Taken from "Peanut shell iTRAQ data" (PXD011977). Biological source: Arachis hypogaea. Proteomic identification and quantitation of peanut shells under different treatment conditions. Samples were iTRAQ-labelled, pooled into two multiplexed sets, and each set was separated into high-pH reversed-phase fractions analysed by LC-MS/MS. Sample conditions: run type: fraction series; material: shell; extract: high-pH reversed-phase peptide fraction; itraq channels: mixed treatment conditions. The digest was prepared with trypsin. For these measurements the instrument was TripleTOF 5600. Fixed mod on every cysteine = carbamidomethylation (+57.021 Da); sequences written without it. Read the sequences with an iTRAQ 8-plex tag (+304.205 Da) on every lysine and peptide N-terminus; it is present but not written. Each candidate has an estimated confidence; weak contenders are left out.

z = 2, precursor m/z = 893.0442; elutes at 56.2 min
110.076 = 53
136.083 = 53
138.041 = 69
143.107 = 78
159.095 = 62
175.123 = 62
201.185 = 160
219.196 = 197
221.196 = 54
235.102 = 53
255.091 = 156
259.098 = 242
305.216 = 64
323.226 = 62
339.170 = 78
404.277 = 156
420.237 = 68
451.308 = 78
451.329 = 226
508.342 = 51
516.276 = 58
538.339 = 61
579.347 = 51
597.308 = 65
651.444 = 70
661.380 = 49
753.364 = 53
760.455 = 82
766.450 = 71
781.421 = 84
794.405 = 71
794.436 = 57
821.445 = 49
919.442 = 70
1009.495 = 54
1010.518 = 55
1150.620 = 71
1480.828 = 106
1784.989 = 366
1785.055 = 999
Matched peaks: y(2) +GK = 508.342; b(1) +V = 404.277; b(3) +QE = 661.380; b(4) +V = 760.455
Potential peptides:
1) VQEVVSAIFGK, fairly confident
PTMs: only the fixed ones
Chemical formula: C68[13C]14H137N19[15N]2O22
Theoretical neutral mass: 1784.0657 Da
Precursor mass error: +4.5 ppm
Explained intensity: 7%
Backbone bonds with an ion: 4 of 10
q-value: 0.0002
Observed mass: 1784.074 Da